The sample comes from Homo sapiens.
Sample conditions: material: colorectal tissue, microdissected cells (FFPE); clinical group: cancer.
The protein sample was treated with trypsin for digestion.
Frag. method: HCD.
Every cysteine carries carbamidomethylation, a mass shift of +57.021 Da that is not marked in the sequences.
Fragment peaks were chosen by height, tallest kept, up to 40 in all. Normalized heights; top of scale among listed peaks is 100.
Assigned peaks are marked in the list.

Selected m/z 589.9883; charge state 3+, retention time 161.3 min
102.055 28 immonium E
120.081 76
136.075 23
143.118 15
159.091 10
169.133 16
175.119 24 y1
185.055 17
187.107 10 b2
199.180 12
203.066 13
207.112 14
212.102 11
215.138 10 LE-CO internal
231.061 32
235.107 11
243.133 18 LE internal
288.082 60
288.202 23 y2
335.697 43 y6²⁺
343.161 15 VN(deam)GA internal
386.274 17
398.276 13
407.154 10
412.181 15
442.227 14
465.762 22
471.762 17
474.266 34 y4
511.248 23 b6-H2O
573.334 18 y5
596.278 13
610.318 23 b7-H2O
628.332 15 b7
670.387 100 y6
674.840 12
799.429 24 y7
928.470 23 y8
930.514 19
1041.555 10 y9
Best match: VSVN(deam)GAVVLEEPVGELR
Estimated confidence: confident, 99%
Alternative assignments: nothing close
Mods: deamidation on N4
Matched intensity: 49%
Protein match: Phosphoribosylformylglycinamidine synthase (PFAS, O15067)
Residues: 992-1008
Protein's organism: Homo sapiens
Neutral mass: 1766.943 Da